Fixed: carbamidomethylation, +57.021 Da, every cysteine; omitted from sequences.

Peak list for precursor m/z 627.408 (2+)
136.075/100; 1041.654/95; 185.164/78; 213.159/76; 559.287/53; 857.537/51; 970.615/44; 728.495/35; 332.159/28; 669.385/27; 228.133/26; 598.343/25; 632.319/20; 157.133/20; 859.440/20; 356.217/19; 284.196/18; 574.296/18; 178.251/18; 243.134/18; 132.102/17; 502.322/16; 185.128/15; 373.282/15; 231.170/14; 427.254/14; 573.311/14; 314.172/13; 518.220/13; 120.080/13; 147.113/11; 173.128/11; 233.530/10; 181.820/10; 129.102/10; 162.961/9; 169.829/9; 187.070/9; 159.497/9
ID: VLAIEILELLK
ID confidence: very strong
Other contenders: nothing close
Mods: none
Formula: C60H108N12O16
Theoretical neutral mass: 1252.8006 Da
Bond coverage: 7 of 10
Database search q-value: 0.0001
Precursor neutral mass: 1252.801 Da
Cleavage: one end was not made by the enzyme
Peak assignments:
129.102 → y1-H2O
147.113 → y1
157.133 → LA-CO internal
185.128 → LA internal
185.164 → a2
213.159 → b2
243.134 → IE internal
284.196 → b3
314.172 → AIE internal
356.217 → IEI internal
373.282 → y3
427.254 → LAIE internal
502.322 → y4
728.495 → y6
857.537 → y7
970.615 → y8
1041.654 → y9

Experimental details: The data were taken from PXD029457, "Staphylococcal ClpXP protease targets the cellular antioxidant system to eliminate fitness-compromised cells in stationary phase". Sample species: Staphylococcus aureus. The protease here was trypsin. Run on Orbitrap Fusion Lumos.